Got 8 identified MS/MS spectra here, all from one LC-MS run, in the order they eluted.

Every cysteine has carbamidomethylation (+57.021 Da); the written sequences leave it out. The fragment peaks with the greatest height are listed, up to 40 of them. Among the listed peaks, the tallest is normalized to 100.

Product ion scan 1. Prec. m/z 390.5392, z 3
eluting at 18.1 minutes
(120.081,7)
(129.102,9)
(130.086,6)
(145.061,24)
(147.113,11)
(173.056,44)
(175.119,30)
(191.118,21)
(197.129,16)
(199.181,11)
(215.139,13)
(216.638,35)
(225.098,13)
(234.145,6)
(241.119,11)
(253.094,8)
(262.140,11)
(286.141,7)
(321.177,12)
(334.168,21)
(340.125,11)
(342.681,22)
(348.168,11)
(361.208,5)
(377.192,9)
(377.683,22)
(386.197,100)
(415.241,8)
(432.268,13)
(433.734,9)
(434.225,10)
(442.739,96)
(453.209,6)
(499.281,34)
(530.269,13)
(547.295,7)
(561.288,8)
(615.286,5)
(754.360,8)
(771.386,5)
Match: (carb)-EIISHDTRR
Conf.: 99%
Mods: carbamylation on the N-terminus
Molecular formula: C47H80N18O17
Calculated monoisotopic mass: 1168.5949 Da
Precursor mass error: +0.8 ppm
Matched intensity: 77%
Bond coverage: 7 of 8
Protein match: NADH-cytochrome b5 reductase 3 (CYB5R3, P00387)
Fragment assignments:
145.061: a1
173.056: b1
175.119: y1
216.638: y3^2
225.098: internal SH
253.094: internal HD
286.141: b2
334.168: y5-NH3^2
340.125: internal SHD
342.681: y5^2
377.192: y6-H2O^2
377.683: y6-NH3^2
386.197: y6^2
415.241: y3-NH3
432.268: y3
433.734: y7-H2O^2
434.225: y7-NH3^2
442.739: y7^2
453.209: internal ISHD
499.281: y8^2
530.269: y4-NH3
547.295: y4
754.360: y6-NH3
771.386: y6

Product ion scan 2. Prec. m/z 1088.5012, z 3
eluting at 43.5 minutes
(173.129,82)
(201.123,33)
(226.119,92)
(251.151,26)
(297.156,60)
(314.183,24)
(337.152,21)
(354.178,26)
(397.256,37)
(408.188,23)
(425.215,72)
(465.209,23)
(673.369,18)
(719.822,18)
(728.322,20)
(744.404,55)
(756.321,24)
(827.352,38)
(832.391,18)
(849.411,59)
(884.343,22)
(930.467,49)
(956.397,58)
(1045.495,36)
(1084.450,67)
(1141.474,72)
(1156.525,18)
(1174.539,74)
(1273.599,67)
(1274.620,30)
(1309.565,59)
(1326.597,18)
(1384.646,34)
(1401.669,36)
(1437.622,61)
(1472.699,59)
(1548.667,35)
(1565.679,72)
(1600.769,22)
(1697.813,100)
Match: TVDTDSHAEQGPAQQPQAQVEDADAFEHIK via the M+1 peak
Conf.: 90%
Mods: none
Molecular formula: C137H208N40O53
Calculated monoisotopic mass: 3261.4810 Da
Matched intensity: 89%
Bond coverage: 19 of 29
Protein match: Midasin (MDN1, Q9NU22)
Fragment assignments:
173.129: a2
201.123: b2
226.119: internal QP
251.151: internal HI
297.156: internal PAQ
354.178: internal QQP
397.256: y3
425.215: internal PAQQ
673.369: y5
728.322: a7
744.404: y6
756.321: b7
827.352: b8
849.411: y15^2
930.467: y8
956.397: b9
1045.495: y9
1084.450: b10
1141.474: b11
1156.525: y10-H2O
1174.539: y10
1273.599: y11
1309.565: b13
1384.646: y12-NH3
1401.669: y12
1437.622: b14
1472.699: y13
1548.667: b15-NH3
1565.679: b15
1600.769: y14
1697.813: y15

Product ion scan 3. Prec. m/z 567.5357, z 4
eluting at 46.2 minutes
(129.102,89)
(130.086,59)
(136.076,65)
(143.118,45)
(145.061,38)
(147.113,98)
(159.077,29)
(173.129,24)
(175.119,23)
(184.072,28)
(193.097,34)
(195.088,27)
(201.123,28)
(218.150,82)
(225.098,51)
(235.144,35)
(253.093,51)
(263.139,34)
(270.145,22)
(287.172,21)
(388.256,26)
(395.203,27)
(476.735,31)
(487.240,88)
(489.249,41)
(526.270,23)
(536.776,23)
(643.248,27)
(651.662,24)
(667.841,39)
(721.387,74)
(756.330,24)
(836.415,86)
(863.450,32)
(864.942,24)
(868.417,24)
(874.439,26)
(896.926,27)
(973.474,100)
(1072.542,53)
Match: (carb)-TGISHGHTVYVVHDGFEGLAK
Conf.: 99%
Mods: carbamylation on the N-terminus
Molecular formula: C101H151N29O31
Calculated monoisotopic mass: 2266.1131 Da
Precursor mass error: +0.3 ppm
Matched intensity: 75%
Bond coverage: 11 of 20
Protein match: ATP-dependent 6-phosphofructokinase, liver type (PFKL, P17858)
Fragment assignments:
129.102: y1-H2O
130.086: y1-NH3
136.076: immonium Y
145.061: b1
147.113: y1
184.072: b2-H2O
195.088: internal HG
201.123: y2-NH3
218.150: y2
225.098: internal SH
235.144: internal VY-CO
253.093: internal HD
263.139: internal VY
287.172: a3
388.256: y4
395.203: internal GISH
487.240: y9^2
536.776: y10^2
651.662: y18^3
667.841: y12^2
721.387: y7
836.415: y8
864.942: y16^2
973.474: y9
1072.542: y10

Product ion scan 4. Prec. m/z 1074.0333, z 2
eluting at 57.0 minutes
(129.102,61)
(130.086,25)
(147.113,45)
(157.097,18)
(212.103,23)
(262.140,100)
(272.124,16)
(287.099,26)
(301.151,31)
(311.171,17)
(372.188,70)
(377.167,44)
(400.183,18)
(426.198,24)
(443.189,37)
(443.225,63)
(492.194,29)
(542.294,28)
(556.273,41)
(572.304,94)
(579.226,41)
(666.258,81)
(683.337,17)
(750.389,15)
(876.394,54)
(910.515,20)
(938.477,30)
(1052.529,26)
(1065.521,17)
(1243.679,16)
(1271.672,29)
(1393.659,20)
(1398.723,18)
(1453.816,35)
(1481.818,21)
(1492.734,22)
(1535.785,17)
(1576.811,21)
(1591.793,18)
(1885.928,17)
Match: (carb)-IDGNLVVRPYTPISSDDDK
Conf.: 99%
Mods: carbamylation on the N-terminus
Molecular formula: C92H147N25O34
Calculated monoisotopic mass: 2146.0542 Da
Precursor mass error: -1.0 ppm
Matched intensity: 75%
Bond coverage: 14 of 18
Protein match: NADH-cytochrome b5 reductase 3 (CYB5R3, P00387)
Fragment assignments:
129.102: a1
130.086: y1-NH3
147.113: y1
157.097: b1
262.140: y2
272.124: b2
287.099: internal DGN
301.151: a3
377.167: y3
400.183: internal DGNL
443.189: b4
492.194: y4
556.273: b5
572.304: internal PYTPI
579.226: y5
666.258: y6
876.394: y8
910.515: b8
938.477: y17^2
1065.521: parent-NH3^2
1243.679: a11
1271.672: b11
1393.659: y12
1453.816: a13
1481.818: b13
1492.734: y13
1591.793: y14
1885.928: b17

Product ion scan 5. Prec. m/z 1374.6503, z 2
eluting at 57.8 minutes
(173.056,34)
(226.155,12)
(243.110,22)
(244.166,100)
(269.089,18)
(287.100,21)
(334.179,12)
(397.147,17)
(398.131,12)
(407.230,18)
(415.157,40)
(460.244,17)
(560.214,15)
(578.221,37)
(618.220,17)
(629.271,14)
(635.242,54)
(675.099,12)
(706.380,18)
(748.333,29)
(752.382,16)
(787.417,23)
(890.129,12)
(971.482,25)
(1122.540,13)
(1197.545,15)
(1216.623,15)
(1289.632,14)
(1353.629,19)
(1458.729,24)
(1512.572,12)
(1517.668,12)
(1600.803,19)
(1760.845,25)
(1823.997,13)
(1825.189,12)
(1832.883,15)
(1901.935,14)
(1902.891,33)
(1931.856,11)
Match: (carb)-EGGQYGLVAACAAGGQGHAMIVEAYPK
Conf.: 90%
Mods: carbamylation on the N-terminus
Molecular formula: C118H182N34O38S2
Calculated monoisotopic mass: 2747.2796 Da
Precursor mass error: +2.4 ppm
Matched intensity: 55%
Bond coverage: 9 of 26
Protein match: Trifunctional enzyme subunit beta, mitochondrial (HADHB, P55084)
Fragment assignments:
173.056: b1
226.155: y2-H2O
243.110: internal GGQ
244.166: y2
269.089: b3-H2O
287.100: b3
334.179: internal YGL
397.147: b4-H2O
398.131: b4-NH3
407.230: y3
415.157: b4
560.214: b5-H2O
578.221: b5
618.220: b6-NH3
635.242: b6
706.380: y6
748.333: b7

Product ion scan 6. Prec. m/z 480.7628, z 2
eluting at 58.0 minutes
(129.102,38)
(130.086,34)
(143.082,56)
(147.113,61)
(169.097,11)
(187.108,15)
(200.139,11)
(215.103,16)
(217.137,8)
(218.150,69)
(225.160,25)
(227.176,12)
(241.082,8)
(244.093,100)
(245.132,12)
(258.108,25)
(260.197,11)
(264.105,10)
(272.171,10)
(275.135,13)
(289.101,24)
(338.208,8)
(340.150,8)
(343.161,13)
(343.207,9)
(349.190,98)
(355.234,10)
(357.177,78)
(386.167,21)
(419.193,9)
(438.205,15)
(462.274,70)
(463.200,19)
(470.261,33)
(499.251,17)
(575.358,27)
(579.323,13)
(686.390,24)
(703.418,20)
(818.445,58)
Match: (carb)-VDQIIMAK
Conf.: 99%
Mods: carbamylation on the N-terminus
Molecular formula: C41H73N11O13S
Calculated monoisotopic mass: 959.5110 Da
Precursor mass error: +0.0 ppm
Matched intensity: 79%
Bond coverage: 7 of 7
Protein match: T-complex protein 1 subunit theta (CCT8, P50990)
Fragment assignments:
129.102: y1-H2O
130.086: y1-NH3
143.082: b1
147.113: y1
200.139: y2-H2O
217.137: internal IM-CO
218.150: y2
227.176: internal II
244.093: internal DQ
245.132: internal IM
258.108: b2
349.190: y3
355.234: internal QII
357.177: internal DQI
386.167: b3
462.274: y4
470.261: internal DQII
499.251: b4
575.358: y5
686.390: y6-NH3
703.418: y6
818.445: y7

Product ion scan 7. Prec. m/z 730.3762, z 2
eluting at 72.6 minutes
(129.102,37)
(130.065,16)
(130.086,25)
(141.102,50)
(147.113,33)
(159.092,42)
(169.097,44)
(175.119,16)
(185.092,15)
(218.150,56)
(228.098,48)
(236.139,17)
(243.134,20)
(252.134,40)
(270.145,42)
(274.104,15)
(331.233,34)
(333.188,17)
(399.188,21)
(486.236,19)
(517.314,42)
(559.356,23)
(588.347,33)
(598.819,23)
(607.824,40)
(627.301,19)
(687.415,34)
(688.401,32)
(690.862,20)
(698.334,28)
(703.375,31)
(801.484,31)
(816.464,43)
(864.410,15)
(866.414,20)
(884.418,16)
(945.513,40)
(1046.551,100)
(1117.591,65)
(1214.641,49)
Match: (carb)-TTPATELDAWLAK
Conf.: 99%
Mods: carbamylation on the N-terminus
Molecular formula: C65H102N16O22
Calculated monoisotopic mass: 1458.7355 Da
Precursor mass error: +1.6 ppm
Matched intensity: 76%
Bond coverage: 11 of 12
Protein match: UPF0696 protein C11orf68 (C11orf68, Q9H3H3)
Fragment assignments:
129.102: y1-H2O
130.086: y1-NH3
141.102: internal PA-CO
147.113: y1
159.092: immonium W
169.097: internal PA
218.150: y2
228.098: b2-H2O
243.134: internal EL
252.134: internal TPA-H2O
270.145: internal TPA
331.233: y3
399.188: internal PATE
486.236: internal LDAW
517.314: y4
588.347: y5
598.819: y11-H2O^2
607.824: y11^2
627.301: internal PATELD
703.375: y6
816.464: y7
945.513: y8
1046.551: y9
1117.591: y10
1214.641: y11

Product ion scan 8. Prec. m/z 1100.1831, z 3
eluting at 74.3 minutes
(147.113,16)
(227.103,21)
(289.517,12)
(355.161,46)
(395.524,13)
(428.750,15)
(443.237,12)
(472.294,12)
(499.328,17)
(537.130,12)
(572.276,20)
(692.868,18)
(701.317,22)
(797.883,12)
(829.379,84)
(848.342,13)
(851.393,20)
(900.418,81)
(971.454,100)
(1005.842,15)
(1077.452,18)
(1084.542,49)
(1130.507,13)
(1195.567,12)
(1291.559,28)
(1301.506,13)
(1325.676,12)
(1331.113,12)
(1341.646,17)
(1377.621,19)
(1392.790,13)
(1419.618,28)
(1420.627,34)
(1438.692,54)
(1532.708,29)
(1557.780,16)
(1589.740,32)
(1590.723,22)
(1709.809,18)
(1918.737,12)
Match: (carb)-DSLGDFIEHYAQLGPSSPEQLAAGAEEGGGPR
Conf.: 90%
Mods: carbamylation on the N-terminus
Molecular formula: C141H212N40O52
Calculated monoisotopic mass: 3297.5174 Da
Precursor mass error: +3.0 ppm
Matched intensity: 66%
Bond coverage: 13 of 31
Protein match: Transcriptional regulator protein Pur-beta (PURB, Q96QR8)
Fragment assignments:
227.103: internal PE
355.161: internal PEQ
443.237: y5
572.276: y6
701.317: y7
797.883: y17-H2O^2
829.379: y9
900.418: y10
971.454: y11
1084.542: y12
1195.567: y13-NH3
1291.559: b11
1341.646: y14
1419.618: b12
1420.627: b12 M+1
1438.692: y15
1532.708: b13
1709.809: y18

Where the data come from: Species sampled: Homo sapiens. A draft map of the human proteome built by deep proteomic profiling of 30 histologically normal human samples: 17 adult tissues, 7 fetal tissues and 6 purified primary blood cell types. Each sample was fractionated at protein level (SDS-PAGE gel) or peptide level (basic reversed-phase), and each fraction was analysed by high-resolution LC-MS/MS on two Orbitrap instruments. Conditions of this sample: clinical group: histologically normal; time: adult; material: CD4+ T cells; extract: basic reversed-phase peptide fractionation; method: basic reversed-phase fractionation, LTQ Orbitrap Elite; fraction: 11. The proteins had been digested by trypsin. MS2 fragmentation method: HCD.